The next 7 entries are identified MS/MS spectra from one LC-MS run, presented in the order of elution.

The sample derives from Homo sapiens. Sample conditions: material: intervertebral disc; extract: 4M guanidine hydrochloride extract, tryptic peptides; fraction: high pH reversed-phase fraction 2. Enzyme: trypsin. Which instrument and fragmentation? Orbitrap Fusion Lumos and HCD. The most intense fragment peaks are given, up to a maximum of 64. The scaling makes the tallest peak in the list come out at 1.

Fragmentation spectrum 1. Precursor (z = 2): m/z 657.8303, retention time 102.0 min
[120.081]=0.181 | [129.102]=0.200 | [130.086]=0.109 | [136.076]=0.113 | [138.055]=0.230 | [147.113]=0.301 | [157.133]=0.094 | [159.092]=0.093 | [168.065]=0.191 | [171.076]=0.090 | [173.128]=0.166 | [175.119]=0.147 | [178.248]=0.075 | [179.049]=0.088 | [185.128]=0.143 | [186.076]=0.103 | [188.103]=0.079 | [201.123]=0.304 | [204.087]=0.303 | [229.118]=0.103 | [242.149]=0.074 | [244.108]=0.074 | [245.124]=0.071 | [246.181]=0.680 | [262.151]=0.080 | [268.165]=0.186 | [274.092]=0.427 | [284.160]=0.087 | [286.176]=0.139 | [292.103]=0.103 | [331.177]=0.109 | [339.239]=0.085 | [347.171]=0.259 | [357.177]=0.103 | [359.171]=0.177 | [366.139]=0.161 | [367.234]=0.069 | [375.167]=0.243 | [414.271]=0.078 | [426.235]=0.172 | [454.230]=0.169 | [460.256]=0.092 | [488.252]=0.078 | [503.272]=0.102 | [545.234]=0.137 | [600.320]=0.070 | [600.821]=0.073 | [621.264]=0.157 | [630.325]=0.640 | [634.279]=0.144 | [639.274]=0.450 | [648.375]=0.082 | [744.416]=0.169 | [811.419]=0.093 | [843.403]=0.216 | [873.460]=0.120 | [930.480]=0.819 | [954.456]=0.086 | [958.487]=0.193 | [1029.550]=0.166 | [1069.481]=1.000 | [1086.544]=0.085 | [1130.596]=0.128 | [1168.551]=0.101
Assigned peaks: y1 +K (147.113) | y2 +V (246.181) | y7 (811.419) | y8 +F (958.487) | y9 +Q (1086.544) | y10++ +L (600.320) | b2 +DL (229.118) | b3 +Q (357.177) | b8 (954.456) | b9 +D (1069.481) | b10 +V (1168.551) | y1-H2O (129.102) | y1-NH3 (130.086) | a2 (201.123) | imm. F (120.081) | y10++ isotope (600.821)
Assignment: DLQFVEVTDVK plus a sodium ion in place of a proton (+21.982 Da), site not determined
Confidence in the match: 90%
From protein: Fibronectin (FN1, P02751)
Protein positions: 912-922

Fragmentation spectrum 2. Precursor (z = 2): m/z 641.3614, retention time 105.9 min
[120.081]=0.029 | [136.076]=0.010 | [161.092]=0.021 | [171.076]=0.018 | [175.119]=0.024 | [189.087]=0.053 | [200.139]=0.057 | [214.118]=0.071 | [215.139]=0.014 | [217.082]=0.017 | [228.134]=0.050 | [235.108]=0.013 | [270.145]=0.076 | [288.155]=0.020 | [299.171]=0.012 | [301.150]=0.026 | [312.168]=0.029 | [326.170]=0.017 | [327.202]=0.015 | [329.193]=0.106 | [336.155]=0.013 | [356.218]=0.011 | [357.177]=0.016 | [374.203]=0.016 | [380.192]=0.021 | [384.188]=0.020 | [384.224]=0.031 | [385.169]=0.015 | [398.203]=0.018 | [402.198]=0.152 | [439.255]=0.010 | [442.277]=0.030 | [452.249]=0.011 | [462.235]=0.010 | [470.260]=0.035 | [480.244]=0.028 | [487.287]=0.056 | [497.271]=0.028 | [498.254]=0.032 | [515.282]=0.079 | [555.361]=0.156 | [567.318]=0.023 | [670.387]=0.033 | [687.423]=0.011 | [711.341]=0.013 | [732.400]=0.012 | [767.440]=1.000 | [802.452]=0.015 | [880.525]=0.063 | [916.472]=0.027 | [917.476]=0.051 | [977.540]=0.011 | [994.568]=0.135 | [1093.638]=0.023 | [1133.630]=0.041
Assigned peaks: y1 +R (175.119) | y3 +PG (329.193) | y4 +L (442.277) | y5 +L (555.361) | y6 +D (670.387) | y7 +P (767.440) | y7++ (384.224) | y8 +I (880.525) | y9 +N (994.568) | y10 +V (1093.638) | b2 +TS (189.087) | b3 +V (288.155) | b4 +N (402.198) | b5 +I (515.282) | y3-NH3 (312.168) | y9-NH3 (977.540) | b2-H2O (171.076) | b3-H2O (270.145) | b4-H2O (384.188) | b4-NH3 (385.169) | b5-H2O (497.271) | b5-NH3 (498.254) | a2 (161.092) | a4 (374.203) | a5 (487.287) | internal-NI-CO (200.139) | internal-VN (214.118) | internal-NI (228.134) | internal-SVN (301.150) | internal-IPD (326.170) | internal-VNI (327.202) | internal-IPDL (439.255)
Assignment: TSVNIPDLLPGR
Confidence in the match: 99%
Molecular formula: C56H96N16O18
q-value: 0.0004
From protein: Fibronectin (FN1, P02751)
Protein positions: 773-784

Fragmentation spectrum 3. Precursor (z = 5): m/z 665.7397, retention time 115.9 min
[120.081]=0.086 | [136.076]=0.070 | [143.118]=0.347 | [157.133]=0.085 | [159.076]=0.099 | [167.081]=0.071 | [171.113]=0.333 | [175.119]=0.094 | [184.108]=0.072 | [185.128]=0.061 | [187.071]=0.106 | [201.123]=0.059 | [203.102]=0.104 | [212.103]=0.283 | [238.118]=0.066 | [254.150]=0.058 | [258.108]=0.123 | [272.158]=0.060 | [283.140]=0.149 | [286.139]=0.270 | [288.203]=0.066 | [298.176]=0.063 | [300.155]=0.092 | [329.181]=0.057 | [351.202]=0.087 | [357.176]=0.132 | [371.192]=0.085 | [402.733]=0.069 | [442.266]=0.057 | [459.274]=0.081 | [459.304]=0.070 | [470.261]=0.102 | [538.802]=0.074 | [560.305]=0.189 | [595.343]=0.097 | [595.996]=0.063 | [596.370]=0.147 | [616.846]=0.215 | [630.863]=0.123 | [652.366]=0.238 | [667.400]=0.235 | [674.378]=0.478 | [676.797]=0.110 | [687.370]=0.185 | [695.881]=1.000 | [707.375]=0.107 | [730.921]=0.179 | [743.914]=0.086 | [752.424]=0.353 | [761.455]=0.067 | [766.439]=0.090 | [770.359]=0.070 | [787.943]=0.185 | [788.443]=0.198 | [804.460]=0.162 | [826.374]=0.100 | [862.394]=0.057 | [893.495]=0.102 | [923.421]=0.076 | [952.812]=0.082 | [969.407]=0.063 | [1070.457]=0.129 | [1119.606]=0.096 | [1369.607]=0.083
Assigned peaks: y1 +R (175.119) | y2 +L (288.203) | y3 +K(carb) (459.304) | y5 +AH (667.400) | y6 +H (804.460) | y6++ (402.733) | y7++ +L (459.274) | y9 +SD (1119.606) | y9++ (560.305) | y10++ +L (616.846) | y11++ +A (652.366) | y12++ +S (695.881) | y13++ +L (752.424) | y14++ +A (787.943) | y16++ +PN (893.495) | y16+++ (595.996) | b2 +VA (171.113) | b3 +D (286.139) | b4 +A (357.176) | b5 +L (470.261) | b15++ (770.359) | y12-NH3++ (687.370) | y13-NH3++ (743.914) | a2 (143.118) | a4 (329.181) | a5 (442.266) | internal-AL-CO (157.133) | internal-SA (159.076) | internal-PN-CO (184.108) | internal-AL (185.128) | internal-AD (187.071) | internal-LS (201.123) | internal-PN (212.103) | internal-ALS-H2O (254.150) | internal-ADA (258.108) | internal-ALS (272.158) | internal-PNA (283.140) | internal-DAL (300.155) | internal-ADAL (371.192) | y14++ isotope (788.443)
Assignment: VADALTNAVAHVDDM(ox)PNALSALSDLHAHK(carb)LR
Confidence in the match: 85%
Molecular formula: C141H230N44O47S
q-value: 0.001
From protein: Hemoglobin subunit alpha (HBA1, P69905)
Protein positions: 63-93

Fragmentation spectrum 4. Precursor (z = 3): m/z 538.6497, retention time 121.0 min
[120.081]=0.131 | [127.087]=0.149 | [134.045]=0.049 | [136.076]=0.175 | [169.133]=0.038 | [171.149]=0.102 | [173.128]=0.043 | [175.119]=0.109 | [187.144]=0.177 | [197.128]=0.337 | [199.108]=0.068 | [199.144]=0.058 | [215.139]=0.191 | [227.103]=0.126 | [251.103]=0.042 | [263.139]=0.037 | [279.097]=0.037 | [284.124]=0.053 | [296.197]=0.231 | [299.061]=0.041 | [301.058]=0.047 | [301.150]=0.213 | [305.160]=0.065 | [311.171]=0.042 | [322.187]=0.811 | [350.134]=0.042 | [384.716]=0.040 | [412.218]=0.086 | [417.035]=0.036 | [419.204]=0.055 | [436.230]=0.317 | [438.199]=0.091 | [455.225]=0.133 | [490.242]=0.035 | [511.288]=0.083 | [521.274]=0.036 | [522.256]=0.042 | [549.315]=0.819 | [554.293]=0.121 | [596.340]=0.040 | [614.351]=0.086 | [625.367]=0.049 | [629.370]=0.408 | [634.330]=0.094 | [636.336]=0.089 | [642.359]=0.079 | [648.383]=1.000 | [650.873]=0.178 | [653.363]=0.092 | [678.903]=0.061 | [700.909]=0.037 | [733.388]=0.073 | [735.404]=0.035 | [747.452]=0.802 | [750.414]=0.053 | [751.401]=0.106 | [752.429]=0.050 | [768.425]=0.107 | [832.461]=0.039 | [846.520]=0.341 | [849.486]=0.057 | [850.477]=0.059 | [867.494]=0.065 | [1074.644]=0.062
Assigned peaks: y1 +R (175.119) | y2 +F (322.187) | y3 +N (436.230) | y4 +L (549.315) | y5 +V (648.383) | y6 +V (747.452) | y7 +V (846.520) | y9 +GK(carb) (1074.644) | y11++ +PE (650.873) | b2 +IT (215.139) | b7 (768.425) | b7++ (384.716) | b8 +V (867.494) | y2-NH3 (305.160) | y3-NH3 (419.204) | y11-NH3++ (642.359) | b2-H2O (197.128) | b3-H2O (296.197) | b7-H2O (750.414) | b7-NH3 (751.401) | b8-H2O (849.486) | a2 (187.144) | internal-VV-CO (171.149) | internal-PE-CO (199.108) | internal-VV (199.144) | internal-PE (227.103) | internal-PEG (284.124) | internal-PEGK(carb) (455.225) | internal-PEGK(carb)V (554.293) | internal-PEGK(carb)VV (653.363) | imm. F (120.081)
Assignment: ITVPEGK(carb)VVVLNFR
Confidence in the match: 90%
Molecular formula: C74H124N20O20
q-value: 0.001
From protein: Procollagen C-endopeptidase enhancer 2 (PCOLCE2, Q9UKZ9)
Protein positions: 63-76

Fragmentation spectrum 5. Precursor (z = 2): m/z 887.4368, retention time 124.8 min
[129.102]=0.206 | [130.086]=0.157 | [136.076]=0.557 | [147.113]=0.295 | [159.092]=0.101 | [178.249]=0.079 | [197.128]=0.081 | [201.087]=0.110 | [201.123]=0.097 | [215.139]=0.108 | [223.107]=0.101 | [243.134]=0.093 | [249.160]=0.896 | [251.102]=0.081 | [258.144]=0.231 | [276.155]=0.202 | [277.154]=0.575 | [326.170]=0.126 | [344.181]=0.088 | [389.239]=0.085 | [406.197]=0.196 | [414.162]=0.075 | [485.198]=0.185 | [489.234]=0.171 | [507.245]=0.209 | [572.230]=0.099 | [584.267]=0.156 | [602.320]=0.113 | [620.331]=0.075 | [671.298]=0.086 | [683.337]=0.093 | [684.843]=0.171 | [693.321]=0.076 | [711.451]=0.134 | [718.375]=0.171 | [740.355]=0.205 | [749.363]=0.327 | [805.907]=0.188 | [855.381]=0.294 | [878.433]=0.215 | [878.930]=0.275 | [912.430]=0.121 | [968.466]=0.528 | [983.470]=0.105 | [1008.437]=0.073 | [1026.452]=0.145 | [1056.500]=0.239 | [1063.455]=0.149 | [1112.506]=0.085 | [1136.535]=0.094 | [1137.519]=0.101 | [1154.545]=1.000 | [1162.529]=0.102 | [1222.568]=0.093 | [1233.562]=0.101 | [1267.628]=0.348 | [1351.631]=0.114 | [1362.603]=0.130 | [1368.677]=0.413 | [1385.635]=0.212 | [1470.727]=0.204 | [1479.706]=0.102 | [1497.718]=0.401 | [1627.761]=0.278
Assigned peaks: y1 +K (147.113) | y2 +E (276.155) | y3 +L (389.239) | y6 +NTN (718.375) | y7 +D(na) (855.381) | y8 +L (968.466) | y9 +W (1154.545) | y10 +L (1267.628) | y11 +T (1368.677) | y11++ (684.843) | y12 +E (1497.718) | y12++ (749.363) | y13++ +L (805.907) | b2 +YL (277.154) | b3 +E (406.197) | b4 +T (507.245) | b5 +L (620.331) | b8 +WLD(na) (1056.500) | b11 +NTN (1385.635) | b13 +LE (1627.761) | y1-H2O (129.102) | y1-NH3 (130.086) | y2-H2O (258.144) | y9-H2O (1136.535) | y9-NH3 (1137.519) | y12-H2O (1479.706) | y12-H2O++ (740.355) | b4-H2O (489.234) | b5-H2O (602.320) | a2 (249.160) | p-H2O++ (878.433) | p-NH3++ (878.930) | internal-TL-H2O (197.128) | internal-TL (215.139) | internal-LD(na)-CO (223.107) | internal-LE (243.134) | internal-LD(na) (251.102) | internal-LET-H2O (326.170) | internal-LET (344.181) | imm. Y (136.076) | imm. W (159.092)
Assignment: YLETLWLDNTNLEK, carrying a sodium ion in place of a proton (+21.982 Da) at an undetermined site
Confidence in the match: 90%
From protein: Chondroadherin (CHAD, O15335)
Protein positions: 245-258

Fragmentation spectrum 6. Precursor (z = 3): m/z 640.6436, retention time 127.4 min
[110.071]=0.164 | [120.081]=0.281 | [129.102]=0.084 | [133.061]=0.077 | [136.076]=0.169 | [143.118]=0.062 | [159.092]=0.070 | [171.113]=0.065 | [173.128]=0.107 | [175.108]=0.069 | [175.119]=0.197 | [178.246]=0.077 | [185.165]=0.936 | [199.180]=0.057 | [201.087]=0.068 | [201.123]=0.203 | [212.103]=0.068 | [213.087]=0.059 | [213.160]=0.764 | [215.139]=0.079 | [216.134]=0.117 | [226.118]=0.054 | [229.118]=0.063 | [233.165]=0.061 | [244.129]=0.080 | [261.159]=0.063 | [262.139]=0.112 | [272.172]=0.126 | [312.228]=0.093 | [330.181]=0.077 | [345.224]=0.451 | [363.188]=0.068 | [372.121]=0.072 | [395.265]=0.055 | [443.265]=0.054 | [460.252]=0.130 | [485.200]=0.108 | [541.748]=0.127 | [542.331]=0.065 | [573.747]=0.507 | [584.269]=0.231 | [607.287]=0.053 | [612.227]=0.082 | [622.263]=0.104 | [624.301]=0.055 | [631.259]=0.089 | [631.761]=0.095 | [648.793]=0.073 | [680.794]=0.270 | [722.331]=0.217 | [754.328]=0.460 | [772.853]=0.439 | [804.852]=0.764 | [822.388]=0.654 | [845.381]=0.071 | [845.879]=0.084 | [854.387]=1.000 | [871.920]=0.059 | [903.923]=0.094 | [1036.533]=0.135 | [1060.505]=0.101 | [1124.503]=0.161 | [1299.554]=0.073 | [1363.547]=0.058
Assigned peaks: y1 +R (175.119) | y3 +AV (345.224) | y4 +D (460.252) | y5 +M(ox) (607.287) | y10++ (573.747) | y11++ +D (631.259) | y12++ +V (680.794) | y13++ +F (754.328) | y14++ +T (804.852) | y15++ +V (854.387) | y16++ +V (903.923) | b2 +LV (213.160) | b3 +V (312.228) | y10-CH4SO++ (541.748) | y12-CH4SO++ (648.793) | y13-CH4SO++ (722.331) | y14-CH4SO++ (772.853) | y15-CH4SO++ (822.388) | y15-H2O++ (845.381) | y15-NH3++ (845.879) | y16-CH4SO++ (871.920) | b4-H2O (395.265) | b5-H2O (542.331) | a2 (185.165) | internal-AV-CO (143.118) | internal-AV (171.113) | internal-VT-CO (173.128) | internal-VT (201.123) | internal-DP (213.087) | imm. F (120.081) | y11++ isotope (631.761)
Assignment: LVVTFVDPSGEFM(ox)DAVR plus a sodium ion in place of a proton (+21.982 Da), site not determined
Confidence in the match: 90%
From protein: Cartilage intermediate layer protein 2 (CILP2, Q8IUL8)
Protein positions: 520-536

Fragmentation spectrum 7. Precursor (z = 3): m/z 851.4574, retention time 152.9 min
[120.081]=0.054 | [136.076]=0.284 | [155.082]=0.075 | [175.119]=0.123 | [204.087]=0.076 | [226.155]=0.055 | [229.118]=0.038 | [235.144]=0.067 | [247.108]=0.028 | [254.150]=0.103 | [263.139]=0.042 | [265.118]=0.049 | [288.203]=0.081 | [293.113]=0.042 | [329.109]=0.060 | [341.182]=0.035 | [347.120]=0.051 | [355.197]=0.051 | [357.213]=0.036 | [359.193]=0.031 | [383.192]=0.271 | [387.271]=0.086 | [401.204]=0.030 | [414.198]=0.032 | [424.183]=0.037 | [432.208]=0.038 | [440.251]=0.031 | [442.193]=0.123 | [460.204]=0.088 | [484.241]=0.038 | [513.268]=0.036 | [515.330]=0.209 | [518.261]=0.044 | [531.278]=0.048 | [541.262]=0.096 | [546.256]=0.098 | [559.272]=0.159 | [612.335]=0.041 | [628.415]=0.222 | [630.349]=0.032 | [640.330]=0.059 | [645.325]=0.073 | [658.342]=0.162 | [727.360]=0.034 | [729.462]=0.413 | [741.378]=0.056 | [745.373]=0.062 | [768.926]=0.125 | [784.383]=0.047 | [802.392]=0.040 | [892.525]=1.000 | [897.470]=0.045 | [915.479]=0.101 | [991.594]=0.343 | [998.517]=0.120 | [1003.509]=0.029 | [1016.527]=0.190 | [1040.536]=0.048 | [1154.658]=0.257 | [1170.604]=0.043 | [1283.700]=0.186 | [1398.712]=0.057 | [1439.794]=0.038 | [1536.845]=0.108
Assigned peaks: y1 +R (175.119) | y2 +L (288.203) | y3 +V (387.271) | y4 +Q (515.330) | y5 +I (628.415) | y6 +T (729.462) | y7 +Y (892.525) | y8 +V (991.594) | y9 +Y (1154.658) | y10 +E (1283.700) | y12 +GV (1439.794) | y13 +P (1536.845) | y13++ (768.926) | b4 (347.120) | b5 +I (460.204) | b6 +V (559.272) | b7 +V (658.342) | b8 +S (745.373) | b9 +G (802.392) | b10 +L (915.479) | b11 +T (1016.527) | b13 +PG (1170.604) | b15 +VE (1398.712) | b4-H2O (329.109) | b5-H2O (442.193) | b6-H2O (541.262) | b7-H2O (640.330) | b8-H2O (727.360) | b9-H2O (784.383) | b10-H2O (897.470) | b11-H2O (998.517) | a5 (432.208) | a6 (531.278) | a7 (630.349) | internal-PG (155.082) | internal-VE (229.118) | internal-YV-CO (235.144) | internal-YT-H2O (247.108) | internal-PGV (254.150) | internal-YV (263.139) | internal-YT (265.118) | internal-EY (293.113) | internal-TPGV (355.197) | internal-GSIV (357.213) | internal-SGLT (359.193) | internal-PGVE (383.192) | internal-PGVEY (546.256) | internal-PGVEYV (645.325) | imm. Y (136.076)
Assignment: DSGSIVVSGLTPGVEYVYTIQVLR
Confidence in the match: 99%
Molecular formula: C115H186N28O37
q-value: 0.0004
From protein: Fibronectin (FN1, P02751)
Protein positions: 1134-1157